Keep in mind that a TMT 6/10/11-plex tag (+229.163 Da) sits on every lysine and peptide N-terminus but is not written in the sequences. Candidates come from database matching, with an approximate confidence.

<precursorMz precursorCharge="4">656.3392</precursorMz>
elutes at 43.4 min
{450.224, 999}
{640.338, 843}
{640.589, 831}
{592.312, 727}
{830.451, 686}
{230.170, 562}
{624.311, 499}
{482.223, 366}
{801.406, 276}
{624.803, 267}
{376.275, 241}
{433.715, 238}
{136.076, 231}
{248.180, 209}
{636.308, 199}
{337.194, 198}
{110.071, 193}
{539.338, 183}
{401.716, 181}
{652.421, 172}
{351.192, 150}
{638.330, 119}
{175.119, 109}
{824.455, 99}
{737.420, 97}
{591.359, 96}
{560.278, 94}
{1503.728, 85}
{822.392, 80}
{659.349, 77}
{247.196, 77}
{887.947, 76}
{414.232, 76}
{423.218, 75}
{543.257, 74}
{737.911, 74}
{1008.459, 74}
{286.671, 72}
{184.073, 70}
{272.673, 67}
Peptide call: RGEEM[Oxidation]N[Deamidated]GEYEKGDIYK
Confidence: high
Mods: oxidation on M5 and deamidation on N6 | Elemental formula: C105[13C]12H183N24[15N]3O38S | Mass error: +1.0 ppm | Matched intensity: 52% | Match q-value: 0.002 | Organism: Plasmodium falciparum | Precursor neutral mass: 2621.328 Da | Order not shown by the fragments: R1-E3, G7-E8, Y9-D13
Fragment ions: 376.275 = y1, 539.338 = y2, 652.421 = y3, 737.420 = y8^2+, 830.451 = y10^2+, 592.312 = y11^3+, 286.671 = b3^2+, 351.192 = b4^2+, 482.223 = b6^2+, 640.338 = precursor-CH4SO^4+, 136.076 = Y immonium, 230.170 = intact tag, 640.589 = precursor-CH4SO^4+ M+1

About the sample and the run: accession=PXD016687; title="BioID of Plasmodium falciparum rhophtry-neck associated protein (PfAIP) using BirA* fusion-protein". organism=Plasmodium falciparum. Sample conditions: material: schizont-infected erythrocytes; genotype: PfAIP-2xFKBP-GFP with mCherry-FRB-BirA* ligase; extract: streptavidin enrichment of biotinylated proteins; method: TMT labelling, nanoLC-MS/MS Q Exactive Plus, positive DDA; mixed samples: rapalog-treated and untreated. The protein sample was treated with trypsin for digestion.